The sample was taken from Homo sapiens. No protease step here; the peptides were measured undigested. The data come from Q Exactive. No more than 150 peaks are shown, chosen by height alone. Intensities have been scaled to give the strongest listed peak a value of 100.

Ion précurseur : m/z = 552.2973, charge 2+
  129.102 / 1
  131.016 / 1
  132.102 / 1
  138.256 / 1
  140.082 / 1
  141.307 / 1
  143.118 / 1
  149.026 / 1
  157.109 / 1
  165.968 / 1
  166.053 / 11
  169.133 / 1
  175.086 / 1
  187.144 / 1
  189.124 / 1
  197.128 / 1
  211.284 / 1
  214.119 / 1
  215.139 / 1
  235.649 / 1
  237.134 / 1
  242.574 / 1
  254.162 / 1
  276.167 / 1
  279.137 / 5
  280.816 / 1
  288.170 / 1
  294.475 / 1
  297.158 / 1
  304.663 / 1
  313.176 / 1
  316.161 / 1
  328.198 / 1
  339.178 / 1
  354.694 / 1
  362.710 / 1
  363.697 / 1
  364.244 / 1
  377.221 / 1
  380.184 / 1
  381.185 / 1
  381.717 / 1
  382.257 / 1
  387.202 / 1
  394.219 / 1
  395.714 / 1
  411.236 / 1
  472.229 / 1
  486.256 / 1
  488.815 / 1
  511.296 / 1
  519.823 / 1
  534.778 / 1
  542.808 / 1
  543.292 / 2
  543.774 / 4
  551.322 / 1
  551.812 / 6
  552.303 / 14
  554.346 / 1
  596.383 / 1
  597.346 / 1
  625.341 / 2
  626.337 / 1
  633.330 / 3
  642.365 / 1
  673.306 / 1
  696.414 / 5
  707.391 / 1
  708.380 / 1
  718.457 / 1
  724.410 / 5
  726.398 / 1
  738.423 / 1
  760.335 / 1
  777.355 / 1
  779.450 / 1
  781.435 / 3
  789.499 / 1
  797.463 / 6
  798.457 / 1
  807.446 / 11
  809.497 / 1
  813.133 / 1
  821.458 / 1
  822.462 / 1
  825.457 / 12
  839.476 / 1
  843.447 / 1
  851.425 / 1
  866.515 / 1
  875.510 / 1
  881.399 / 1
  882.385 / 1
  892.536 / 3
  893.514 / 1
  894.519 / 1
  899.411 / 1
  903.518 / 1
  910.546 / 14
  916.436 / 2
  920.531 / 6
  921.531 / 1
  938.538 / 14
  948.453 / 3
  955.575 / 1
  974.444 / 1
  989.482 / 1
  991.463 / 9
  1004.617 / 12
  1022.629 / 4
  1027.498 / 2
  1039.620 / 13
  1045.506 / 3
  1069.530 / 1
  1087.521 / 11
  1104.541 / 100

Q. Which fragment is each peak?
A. 166.053: y1 | 279.137: y2 | 380.184: y3 | 254.162: b2 | 382.257: b3 | 511.296: b4 | 625.341: b5 | 313.176: b5++ | 724.410: b6 | 362.710: b6++ | 825.457: b7 | 938.538: b8 | 215.139: y2-CH4SO | 237.134: b2-NH3 | 364.244: b3-H2O | 304.663: b5-NH3++ | 807.446: b7-H2O | 920.531: b8-H2O | 597.346: a5 | 696.414: a6 | 797.463: a7 | 910.546: a8 | 543.292: precursor-H2O++ | 381.185: y3 isotope | 921.531: b8-H2O isotope

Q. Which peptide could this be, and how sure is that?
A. RPKENVTIM[Oxidation] (prob. 0.99)